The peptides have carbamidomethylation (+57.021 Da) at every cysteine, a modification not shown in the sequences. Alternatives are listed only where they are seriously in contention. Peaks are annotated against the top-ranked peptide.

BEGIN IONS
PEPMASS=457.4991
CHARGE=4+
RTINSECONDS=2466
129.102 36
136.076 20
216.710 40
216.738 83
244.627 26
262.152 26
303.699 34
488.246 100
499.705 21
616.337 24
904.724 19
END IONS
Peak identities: {"262.152": "y2", "488.246": "y4", "244.627": "y4²⁺", "616.337": "y5", "136.076": "immonium Y"}
Rank 1: INQYIDHTLLKPESR
Estimated confidence: uncertain, 60%
Runners-up: something else, uncertain, 40%
Measured neutral mass: 1825.967 Da

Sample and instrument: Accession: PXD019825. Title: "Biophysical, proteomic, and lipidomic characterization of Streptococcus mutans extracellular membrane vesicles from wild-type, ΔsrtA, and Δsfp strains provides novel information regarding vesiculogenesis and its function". The material is from Streptococcus mutans serotype C. Digestion of the proteins employed trypsin. These spectra were measured on Q Exactive HF.